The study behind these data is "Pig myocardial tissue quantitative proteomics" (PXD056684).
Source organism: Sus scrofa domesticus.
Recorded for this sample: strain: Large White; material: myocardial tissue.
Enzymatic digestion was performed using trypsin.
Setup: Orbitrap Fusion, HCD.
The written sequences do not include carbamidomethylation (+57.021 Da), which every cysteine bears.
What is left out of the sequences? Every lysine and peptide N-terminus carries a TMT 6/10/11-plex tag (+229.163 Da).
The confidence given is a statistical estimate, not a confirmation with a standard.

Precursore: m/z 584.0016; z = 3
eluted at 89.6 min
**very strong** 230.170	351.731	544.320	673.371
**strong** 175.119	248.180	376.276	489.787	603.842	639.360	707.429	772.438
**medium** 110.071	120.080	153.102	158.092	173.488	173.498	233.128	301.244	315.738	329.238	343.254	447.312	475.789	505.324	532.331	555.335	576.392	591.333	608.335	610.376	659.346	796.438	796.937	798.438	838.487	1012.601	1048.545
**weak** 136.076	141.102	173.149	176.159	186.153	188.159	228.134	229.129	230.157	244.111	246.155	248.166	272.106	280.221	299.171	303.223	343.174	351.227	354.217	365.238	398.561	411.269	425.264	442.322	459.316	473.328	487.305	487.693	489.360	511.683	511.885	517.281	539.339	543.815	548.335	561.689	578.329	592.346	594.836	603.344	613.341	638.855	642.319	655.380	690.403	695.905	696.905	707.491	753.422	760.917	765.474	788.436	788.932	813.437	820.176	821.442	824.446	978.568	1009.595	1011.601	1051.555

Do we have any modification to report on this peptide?
Affirmative: deamidation on N6.

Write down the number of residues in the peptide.
11 residues.

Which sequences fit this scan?
1. KDFELN(+0.98)ALNAR (99%)

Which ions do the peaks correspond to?
175.119 is y(1); 246.155 is y(2); 544.320 is y(5); 659.346 is y(6); 772.438 is y(7); 1048.545 is y(9); 351.731 is b(2)++; 425.264 is b(3)++; 978.568 is b(4); 489.787 is b(4)++; 603.842 is b(6)++; 639.360 is b(7)++; 695.905 is b(8)++; 788.436 is b(10)++; 158.092 is y(1)-NH3; 229.129 is y(2)-NH3; 343.174 is y(3)-NH3; 642.319 is y(6)-NH3; 594.836 is b(6)-H2O++; 578.329 is p-NH3+++; 299.171 is int(ALN); 120.080 is imm. F; 230.170 is intact tag; 788.932 is b(10)++ 13C

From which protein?
Myosin-7 (MYH7, P79293), residues 1083 to 1093; the same sequence is also encoded elsewhere (other genes: 16).

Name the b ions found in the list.
b2, b3, b4, b6, b7, b8 and b10.

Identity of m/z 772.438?
The peak at m/z 772.438 is y(7): the last 7 residues (LNALNAR), charge 1+.